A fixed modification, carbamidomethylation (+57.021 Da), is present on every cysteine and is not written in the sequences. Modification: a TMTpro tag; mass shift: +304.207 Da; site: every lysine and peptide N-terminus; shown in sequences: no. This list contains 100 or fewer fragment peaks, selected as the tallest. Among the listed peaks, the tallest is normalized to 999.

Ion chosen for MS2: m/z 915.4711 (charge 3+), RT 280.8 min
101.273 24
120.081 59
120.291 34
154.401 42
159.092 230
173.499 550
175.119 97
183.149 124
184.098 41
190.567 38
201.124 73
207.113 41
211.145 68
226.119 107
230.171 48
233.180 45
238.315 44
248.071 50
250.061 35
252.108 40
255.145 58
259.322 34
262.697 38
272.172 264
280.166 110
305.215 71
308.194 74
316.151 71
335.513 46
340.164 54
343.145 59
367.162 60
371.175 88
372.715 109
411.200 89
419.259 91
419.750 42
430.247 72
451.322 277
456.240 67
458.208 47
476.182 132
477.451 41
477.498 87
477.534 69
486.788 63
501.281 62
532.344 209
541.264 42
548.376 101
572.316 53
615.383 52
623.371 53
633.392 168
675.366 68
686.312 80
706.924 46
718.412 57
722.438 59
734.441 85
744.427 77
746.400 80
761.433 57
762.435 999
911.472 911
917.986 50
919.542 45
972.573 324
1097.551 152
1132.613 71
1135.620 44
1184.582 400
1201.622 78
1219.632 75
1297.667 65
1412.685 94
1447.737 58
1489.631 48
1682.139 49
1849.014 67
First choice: NITEPLCSLDISWPQNATQPR
Est. probability: 99%
Chemical formula: C113[13C]7H191N31[15N]2O38S
Monoisotopic mass: 2743.3924 Da
Mass error: -0.3 ppm
Share of listed intensity explained: 64%
Bond coverage: 16 of 20
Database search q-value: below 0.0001
Precursor neutral mass: 2743.391 Da
Interpreted peaks: {"y1": 175.119, "y2": 272.172, "y4": 501.281, "y5": 572.316, "y8": 911.472, "y8++": 456.240, "y9": 1097.551, "y10": 1184.582, "y11": 1297.667, "y12": 1412.685, "b1": 419.259, "b2": 532.344, "b3": 633.392, "b4": 762.435, "b6": 972.573, "b7": 1132.613, "b8": 1219.632, "b10": 1447.737, "y2-NH3": 255.145, "b3-H2O": 615.383, "b4-H2O": 744.427, "b8-H2O": 1201.622, "a4": 734.441, "int. PL-CO": 183.149, "int. SL": 201.124, "int. PL": 211.145, "int. PQ": 226.119, "int. CS": 248.071, "int. SLD": 316.151, "int. PQN": 340.164, "int. PLC": 371.175, "int. PQNA": 411.200, "int. PLCS": 458.208, "int. CSLD": 476.182, "imm W": 159.092, "tag ion": 305.215}

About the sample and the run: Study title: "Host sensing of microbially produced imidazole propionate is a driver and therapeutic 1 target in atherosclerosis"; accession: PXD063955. This one is from Mus musculus. The enzyme used for digestion was trypsin. The fragmentation method was HCD, and the measurements were made on Orbitrap Fusion.